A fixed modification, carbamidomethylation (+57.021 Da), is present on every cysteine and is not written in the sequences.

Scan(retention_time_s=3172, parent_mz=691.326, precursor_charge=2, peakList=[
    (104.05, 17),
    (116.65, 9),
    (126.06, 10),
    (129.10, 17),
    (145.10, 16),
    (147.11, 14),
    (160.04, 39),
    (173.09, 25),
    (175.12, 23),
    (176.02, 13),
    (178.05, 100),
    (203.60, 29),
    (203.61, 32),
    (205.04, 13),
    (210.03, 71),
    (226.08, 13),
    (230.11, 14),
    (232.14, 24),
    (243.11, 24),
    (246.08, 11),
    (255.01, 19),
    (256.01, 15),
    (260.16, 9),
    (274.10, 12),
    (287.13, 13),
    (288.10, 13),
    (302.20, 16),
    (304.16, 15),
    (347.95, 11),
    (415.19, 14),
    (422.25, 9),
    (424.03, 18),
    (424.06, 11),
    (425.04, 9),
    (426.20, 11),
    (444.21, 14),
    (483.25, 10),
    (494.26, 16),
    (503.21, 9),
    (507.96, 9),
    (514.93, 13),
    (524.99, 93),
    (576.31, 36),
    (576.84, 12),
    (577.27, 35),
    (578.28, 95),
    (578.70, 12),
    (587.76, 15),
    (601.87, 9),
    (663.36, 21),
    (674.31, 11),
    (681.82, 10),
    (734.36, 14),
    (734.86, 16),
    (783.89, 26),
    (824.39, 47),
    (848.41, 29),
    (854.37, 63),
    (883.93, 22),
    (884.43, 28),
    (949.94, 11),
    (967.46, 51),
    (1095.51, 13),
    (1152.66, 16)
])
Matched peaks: [(147.11, "y1"), (494.26, "y4"), (854.37, "y7"), (967.46, "y8"), (1095.51, "y9"), (173.09, "b2"), (287.13, "b3"), (415.19, "b4"), (129.10, "y1-H2O"), (145.10, "a2"), (104.05, "immonium M")]
Likeliest peptide: TANQLMNDFAEK - firm
Modifications: none; Chemical formula: C58H92N16O21S; Theoretical neutral mass: 1380.6344 Da; Intensity explained: 18%; Bonds covered: 6 of 11; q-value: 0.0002; From protein: DNA repair protein RAD50 (RAD50, Q92878); Protein positions: 410-421; Taxon: Homo sapiens; Neutral mass: 1380.637 Da

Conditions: Material from Homo sapiens was analysed. Sample conditions: strain: NB4; material: cells; extract: neutravidin pulldown of biotinylated proteins; method: BioID, label-free DDA, Q Exactive HF-X. Digested with trypsin. Tandem mass spectra were obtained by HCD.